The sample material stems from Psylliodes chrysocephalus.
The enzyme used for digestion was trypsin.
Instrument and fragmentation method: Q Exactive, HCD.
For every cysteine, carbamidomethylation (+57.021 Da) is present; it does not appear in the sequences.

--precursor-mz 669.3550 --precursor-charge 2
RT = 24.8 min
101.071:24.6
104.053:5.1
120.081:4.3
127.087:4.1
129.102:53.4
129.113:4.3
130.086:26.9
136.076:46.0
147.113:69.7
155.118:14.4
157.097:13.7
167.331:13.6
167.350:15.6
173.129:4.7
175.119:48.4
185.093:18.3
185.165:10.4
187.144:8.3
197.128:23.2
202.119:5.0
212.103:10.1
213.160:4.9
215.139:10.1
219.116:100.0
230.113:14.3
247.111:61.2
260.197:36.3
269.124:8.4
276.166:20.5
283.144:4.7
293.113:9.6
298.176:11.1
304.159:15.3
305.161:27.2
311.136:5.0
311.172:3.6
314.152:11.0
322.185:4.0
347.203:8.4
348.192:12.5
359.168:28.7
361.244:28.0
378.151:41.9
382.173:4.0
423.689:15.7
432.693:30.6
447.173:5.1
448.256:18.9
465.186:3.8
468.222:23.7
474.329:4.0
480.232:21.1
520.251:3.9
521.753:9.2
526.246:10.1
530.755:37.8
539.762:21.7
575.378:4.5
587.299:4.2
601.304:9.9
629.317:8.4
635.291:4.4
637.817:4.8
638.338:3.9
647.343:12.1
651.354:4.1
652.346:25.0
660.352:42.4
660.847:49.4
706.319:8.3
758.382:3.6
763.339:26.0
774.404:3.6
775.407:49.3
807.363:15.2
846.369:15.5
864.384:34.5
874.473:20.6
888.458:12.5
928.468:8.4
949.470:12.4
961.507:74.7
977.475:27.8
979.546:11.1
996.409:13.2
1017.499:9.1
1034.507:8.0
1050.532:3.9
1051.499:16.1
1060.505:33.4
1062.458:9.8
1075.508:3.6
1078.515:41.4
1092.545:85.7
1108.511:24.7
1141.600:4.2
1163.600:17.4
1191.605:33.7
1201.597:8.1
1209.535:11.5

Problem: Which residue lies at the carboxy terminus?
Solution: It is lysine (K).

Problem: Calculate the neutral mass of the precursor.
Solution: Mass (neutral) 1336.695 Da, computed as (m/z − 1.00728) × 2.

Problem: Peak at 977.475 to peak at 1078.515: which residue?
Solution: A gap of 101.040 fits threonine (T), residue mass 101.048.

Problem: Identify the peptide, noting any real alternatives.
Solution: RSDSGPYTLTIK (99%)

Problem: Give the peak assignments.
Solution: y1 +K = 147.11 | y2 +I = 260.20 | y3 +T = 361.24 | y4 +L = 474.33 | y5 +T = 575.38 | y9 = 979.55 | b3 +RSD = 359.17 | b7 = 763.34 | b7++ = 382.17 | b8 +T = 864.38 | b8++ = 432.69 | b9 +L = 977.48 | b10 +T = 1078.52 | b10++ = 539.76 | b11 +I = 1191.61 | y1-H2O = 129.10 | y1-NH3 = 130.09 | y11-H2O = 1163.60 | b8-H2O = 846.37 | b8-H2O++ = 423.69 | b9-H2O++ = 480.23 | b10-H2O = 1060.51 | b10-H2O++ = 530.76 | b11-H2O++ = 587.30 | a1 = 129.11 | a9 = 949.47 | parent-H2O++ = 660.35 | parent-NH3++ = 660.85 | immonium Y = 136.08
Probable second peptide in the scan: M[Oxidation]VMSVNNVTATR (2+), giving y1 = 175.12 | b2 = 247.11 | y2 = 276.17 | y3 = 347.20 | b3 = 378.15 | b4 = 465.19 | y7 = 775.41 | y8 = 874.47 | y9 = 961.51 | y10 = 1092.55